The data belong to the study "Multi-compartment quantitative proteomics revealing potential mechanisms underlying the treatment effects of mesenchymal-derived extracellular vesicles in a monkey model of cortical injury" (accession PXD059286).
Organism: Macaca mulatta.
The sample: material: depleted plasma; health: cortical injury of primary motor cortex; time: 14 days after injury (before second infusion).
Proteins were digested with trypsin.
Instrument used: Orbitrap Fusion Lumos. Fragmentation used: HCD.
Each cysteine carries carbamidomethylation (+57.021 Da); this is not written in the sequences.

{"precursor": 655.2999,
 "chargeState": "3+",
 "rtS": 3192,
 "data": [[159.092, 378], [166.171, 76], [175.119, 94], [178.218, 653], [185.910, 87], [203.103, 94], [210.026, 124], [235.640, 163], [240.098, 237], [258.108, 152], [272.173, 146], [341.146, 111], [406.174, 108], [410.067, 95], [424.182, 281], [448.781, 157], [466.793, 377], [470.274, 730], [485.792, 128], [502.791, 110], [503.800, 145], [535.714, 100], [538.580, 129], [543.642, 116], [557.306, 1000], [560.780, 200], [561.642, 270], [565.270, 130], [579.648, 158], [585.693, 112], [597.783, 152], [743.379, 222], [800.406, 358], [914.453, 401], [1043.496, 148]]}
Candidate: EQTTVTCTENGWSPTPR (0.99)
Modifications: only the fixed ones; Molecular formula: C81H126N24O31S; Monoisotopic mass: 1962.8742 Da; Mass error: +1.9 ppm; Bonds covered: 9 of 16
What each peak is:
159.092 → imm(W)
175.119 → y1+
203.103 → internal-TT
235.640 → y4++
240.098 → b2-H2O+
258.108 → b2+
272.173 → y2+
341.146 → b3-H2O+
470.274 → y4+
557.306 → y5+
743.379 → y6+
800.406 → y7+
914.453 → y8+
1043.496 → y9+